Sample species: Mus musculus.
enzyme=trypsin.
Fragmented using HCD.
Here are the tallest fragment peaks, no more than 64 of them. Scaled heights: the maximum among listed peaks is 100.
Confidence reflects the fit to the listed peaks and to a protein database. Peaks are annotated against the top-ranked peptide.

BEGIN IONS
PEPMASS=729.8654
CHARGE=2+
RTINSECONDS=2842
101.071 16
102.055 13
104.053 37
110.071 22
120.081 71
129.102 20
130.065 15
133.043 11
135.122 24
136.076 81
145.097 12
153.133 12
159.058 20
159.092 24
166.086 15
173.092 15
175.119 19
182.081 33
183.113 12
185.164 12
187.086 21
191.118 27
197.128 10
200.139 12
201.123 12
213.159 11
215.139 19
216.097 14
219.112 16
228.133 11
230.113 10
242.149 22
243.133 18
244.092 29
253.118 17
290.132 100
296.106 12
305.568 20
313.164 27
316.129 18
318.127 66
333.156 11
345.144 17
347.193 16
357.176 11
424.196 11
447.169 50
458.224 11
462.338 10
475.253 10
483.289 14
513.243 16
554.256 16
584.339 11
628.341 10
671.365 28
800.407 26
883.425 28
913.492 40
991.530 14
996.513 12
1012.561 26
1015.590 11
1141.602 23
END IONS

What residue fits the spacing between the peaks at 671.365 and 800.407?
Spacing 129.042 -> glutamate (E), residue mass 129.043.

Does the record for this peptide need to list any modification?
Yes (a heavy SILAC label on K12).

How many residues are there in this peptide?
Residue count: 12.

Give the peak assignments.
- y1 +K[Label:13C(6)], 153.133
- y4 +TQT, 483.289
- y5 +T, 584.339
- y6 +S, 671.365
- y7 +E, 800.407
- y8 +L, 913.492
- y9 +V, 1012.561
- y10 +E, 1141.602
- b2 +MW, 318.127
- b3 +E, 447.169
- y1-H2O, 135.122
- a2, 290.132
- imm Q, 101.071
- imm E, 102.055
- imm M, 104.053
- imm W, 159.092

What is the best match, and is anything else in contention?
- MWEVLESTTQTK[Label:13C(6)] [99%]